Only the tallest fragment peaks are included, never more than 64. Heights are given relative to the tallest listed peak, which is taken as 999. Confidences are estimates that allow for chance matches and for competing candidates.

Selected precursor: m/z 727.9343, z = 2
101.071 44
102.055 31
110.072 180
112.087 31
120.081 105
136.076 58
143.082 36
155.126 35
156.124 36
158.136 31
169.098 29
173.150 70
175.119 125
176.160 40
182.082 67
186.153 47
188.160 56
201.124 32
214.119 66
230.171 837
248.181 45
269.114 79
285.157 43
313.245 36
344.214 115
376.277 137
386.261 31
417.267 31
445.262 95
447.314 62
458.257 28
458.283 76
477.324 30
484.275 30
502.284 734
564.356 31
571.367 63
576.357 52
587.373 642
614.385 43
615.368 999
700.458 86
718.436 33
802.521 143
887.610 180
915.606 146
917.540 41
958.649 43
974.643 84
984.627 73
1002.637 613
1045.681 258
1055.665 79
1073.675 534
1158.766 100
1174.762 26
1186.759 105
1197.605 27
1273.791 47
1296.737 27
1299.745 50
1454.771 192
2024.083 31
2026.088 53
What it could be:
1. (+229.16)-TK(+229.16)NISAISY, 0.99
Modifications: a TMT 6/10/11-plex tag on the N-terminus and a TMT 6/10/11-plex tag on K2
Chemical formula: C60[13C]8H113N13[15N]2O19
Precursor error: -0.4 ppm
Cleavages seen: 6 of 8
Source protein: RNA polymerase-associated protein RTF1 homolog (RTF1, Q92541)
Neutral mass: 1453.854 Da
Residues the ladder does not order: T1-N3
Ion assignments: {"136.076": "Y immonium", "182.082": "y1+", "230.171": "intact tag", "269.114": "y2+", "802.521": "b3+", "887.610": "a4+", "915.606": "b4+", "974.643": "a5+", "984.627": "b5-H2O+", "1002.637": "b5+", "1045.681": "a6+", "1055.665": "b6-H2O+", "1073.675": "b6+", "1158.766": "a7+", "1186.759": "b7+", "1273.791": "b8+"}

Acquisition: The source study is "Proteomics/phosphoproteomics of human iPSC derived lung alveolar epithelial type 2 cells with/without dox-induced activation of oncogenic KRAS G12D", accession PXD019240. Taxonomy: Homo sapiens. For digestion, trypsin was used. Measurements were performed with Q Exactive HF-X as the instrument. Where isotope peaks gave a fragment's charge, it was converted to its singly charged m/z.